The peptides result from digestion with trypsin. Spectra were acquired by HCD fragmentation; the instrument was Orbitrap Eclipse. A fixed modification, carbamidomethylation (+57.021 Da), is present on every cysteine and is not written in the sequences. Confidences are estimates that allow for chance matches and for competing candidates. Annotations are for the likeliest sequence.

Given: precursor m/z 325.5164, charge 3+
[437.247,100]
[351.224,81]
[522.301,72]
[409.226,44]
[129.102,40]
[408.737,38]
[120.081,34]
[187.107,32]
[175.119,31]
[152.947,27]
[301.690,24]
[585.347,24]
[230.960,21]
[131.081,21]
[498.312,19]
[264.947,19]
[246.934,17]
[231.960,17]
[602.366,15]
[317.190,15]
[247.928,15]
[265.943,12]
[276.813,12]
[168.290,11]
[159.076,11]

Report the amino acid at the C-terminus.
The residue is arginine (R).

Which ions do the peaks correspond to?
175.119 (y_1) | 301.690 (y_5++) | 351.224 (y_6++) | 408.737 (y_7++) | 437.247 (y_8++) | 159.076 (b_2) | 498.312 (y_4-NH3) | 585.347 (y_5-NH3) | 131.081 (a_2) | 187.107 (int VS)

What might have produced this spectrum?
{"TGDVSALRR": 0.99}

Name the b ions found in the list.
b2.

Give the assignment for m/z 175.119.
m/z 175.119 is assigned as y_1, that is, the last residue (R), charge 1+.

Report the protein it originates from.
Glutaminase kidney isoform, mitochondrial (GLS, O94925), residues 563 to 571.

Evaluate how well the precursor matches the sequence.
Computed m/z 325.5174, giving -3.2 ppm error.